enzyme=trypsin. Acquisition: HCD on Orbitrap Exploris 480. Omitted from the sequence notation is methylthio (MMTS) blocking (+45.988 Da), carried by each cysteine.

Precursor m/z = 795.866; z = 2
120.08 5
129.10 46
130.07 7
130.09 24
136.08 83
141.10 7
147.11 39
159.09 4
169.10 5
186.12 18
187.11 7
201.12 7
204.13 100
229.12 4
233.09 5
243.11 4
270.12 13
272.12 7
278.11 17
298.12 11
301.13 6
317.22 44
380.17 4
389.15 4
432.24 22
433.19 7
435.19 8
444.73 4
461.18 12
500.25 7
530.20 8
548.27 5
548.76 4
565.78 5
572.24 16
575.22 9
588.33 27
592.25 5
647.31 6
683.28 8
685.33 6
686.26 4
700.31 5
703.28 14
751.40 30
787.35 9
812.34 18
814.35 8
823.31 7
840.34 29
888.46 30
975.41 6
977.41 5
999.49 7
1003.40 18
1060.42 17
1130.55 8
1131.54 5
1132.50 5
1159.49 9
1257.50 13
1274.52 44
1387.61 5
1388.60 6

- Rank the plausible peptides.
  (-17.03)-QWYNQHYGVDIGK
Conf.: 99%

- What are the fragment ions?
  129.10 y1-H2O, 130.09 y1-NH3, 136.08 Y immonium, 147.11 y1, 159.09 W immonium, 186.12 y2-H2O, 187.11 y2-NH3, 201.12 int(DI-CO), 204.13 y2, 229.12 int(DI), 243.11 int(NQ), 270.12 a2, 272.12 int(GVD), 278.11 int(YN), 298.12 b2, 301.13 int(HY), 317.22 y3, 380.17 int(NQH), 432.24 y4, 433.19 a3, 435.19 int(YGVD), 444.73 y8++, 461.18 b3, 500.25 y9-NH3++, 565.78 y10++, 575.22 b4, 588.33 y6, 592.25 int(WYNQ), 647.31 y11++, 686.26 b5-NH3, 703.28 b5, 751.40 y7, 787.35 p-NH3++, 812.34 a6, 823.31 b6-NH3, 840.34 b6, 888.46 y8, 975.41 a7, 999.49 y9-NH3, 1003.40 b7, 1060.42 b8, 1130.55 y10, 1159.49 b9, 1257.50 b10-NH3, 1274.52 b10, 1387.61 b11, 1388.60 b11 iso1

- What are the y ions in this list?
  y1, y2, y3, y4, y6, y7, y8, y10 and y11.

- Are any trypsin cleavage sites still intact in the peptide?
  None were missed.

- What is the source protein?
  40S ribosomal protein S8 (AXG93_4343s1180, A0A176VVF4), residues 112 to 124.